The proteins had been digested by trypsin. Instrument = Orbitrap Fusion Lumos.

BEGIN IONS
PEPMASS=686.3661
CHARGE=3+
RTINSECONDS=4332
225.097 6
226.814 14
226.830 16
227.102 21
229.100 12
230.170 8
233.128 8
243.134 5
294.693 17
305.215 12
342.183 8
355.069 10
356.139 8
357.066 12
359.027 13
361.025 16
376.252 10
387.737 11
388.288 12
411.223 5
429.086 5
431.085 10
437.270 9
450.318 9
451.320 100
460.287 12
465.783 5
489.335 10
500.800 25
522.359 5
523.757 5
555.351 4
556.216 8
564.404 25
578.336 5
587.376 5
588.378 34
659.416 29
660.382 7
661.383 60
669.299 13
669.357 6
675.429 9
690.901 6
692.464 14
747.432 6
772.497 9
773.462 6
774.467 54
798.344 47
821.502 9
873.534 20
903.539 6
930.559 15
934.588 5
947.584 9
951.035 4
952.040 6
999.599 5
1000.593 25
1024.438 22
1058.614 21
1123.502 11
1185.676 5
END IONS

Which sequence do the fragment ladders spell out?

The uncharged mass of the precursor at m/z 686.3661 (3+) is 2056.076 Da.

y ions, from the C-terminus, starting at water plus a proton (19.018):
y1 451.320: +432.302 = K(+304.21)
y2 564.404: +113.084 = L/I
y3 692.464: +128.060 = Q
y4 821.502: +129.038 = E
y5 934.588: +113.086 = L/I
Gap from the last y ion to MH+: 1122.50 = residues left unassigned

The b-ion series, read from the N-terminus, with a start of 1.007 (one proton):
b2 225.097: +224.090 = maybe H + S; order not shown
b3 356.139: +131.042 = M
b5 556.216: +200.077 = maybe A + E, or C + P; order not shown
b6 669.299: +113.083 = L/I
b7 798.344: +129.045 = E
b9 1024.438: +226.094 = maybe E + P; order not shown
b10 1123.502: +99.064 = V

The steps fix [224.090 Da]M[200.077 Da]LE[226.094 Da]VLEQLK[+304.2071], where a mass stands for residues that they leave open. Mass does not tell L from I, so L stands for either.

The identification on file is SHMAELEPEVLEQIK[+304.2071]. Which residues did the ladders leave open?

224.090 = SH (calculated 224.091)
200.077 = AE (calculated 200.080)
226.094 = PE (calculated 226.095)
Whole peptide: calculated 2056.084 Da, measured 2056.076.

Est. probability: 0.99
Labelled peaks: 225.10 is b2, 305.22 is whole tag, 356.14 is b3, 451.32 is y1, 556.22 is b5, 564.40 is y2, 669.30 is b6, 675.43 is y3-NH3, 692.46 is y3, 798.34 is b7, 821.50 is y4, 934.59 is y5, 1024.44 is b9, 1123.50 is b10